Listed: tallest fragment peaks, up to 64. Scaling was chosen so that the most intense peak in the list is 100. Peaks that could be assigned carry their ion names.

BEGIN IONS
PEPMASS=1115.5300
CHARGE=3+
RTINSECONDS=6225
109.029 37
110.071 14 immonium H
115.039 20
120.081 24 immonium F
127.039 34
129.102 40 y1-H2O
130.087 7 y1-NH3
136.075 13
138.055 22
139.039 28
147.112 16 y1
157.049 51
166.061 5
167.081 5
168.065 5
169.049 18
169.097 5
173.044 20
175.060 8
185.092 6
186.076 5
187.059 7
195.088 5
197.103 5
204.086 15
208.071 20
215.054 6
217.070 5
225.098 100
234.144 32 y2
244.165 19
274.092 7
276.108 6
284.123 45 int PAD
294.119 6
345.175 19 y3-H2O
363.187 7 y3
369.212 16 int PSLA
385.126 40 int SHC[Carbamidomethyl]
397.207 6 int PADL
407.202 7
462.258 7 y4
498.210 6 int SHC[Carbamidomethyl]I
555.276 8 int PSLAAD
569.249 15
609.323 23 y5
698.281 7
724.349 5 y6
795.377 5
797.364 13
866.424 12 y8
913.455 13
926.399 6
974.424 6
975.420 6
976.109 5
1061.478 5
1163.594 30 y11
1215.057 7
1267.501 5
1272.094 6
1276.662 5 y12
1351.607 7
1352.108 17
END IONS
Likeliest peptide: LEKSHC[Carbamidomethyl]IAEVENDEMPADLPSLAADFVESK (0.90)
Precursor mass error: +2.8 ppm; Explained intensity: 37%; Cleavages seen: 9 of 29; Protein's organism: Homo sapiens; Order not shown by the fragments: L1-D18, P20-L22

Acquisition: Sampled organism(s): Homo sapiens. Sample details: material: PBMC culture supernatant; treatment: inflammatory stimulation plus dexamethasone; method: Q Exactive LC-MS/MS. Fragmentation used: HCD.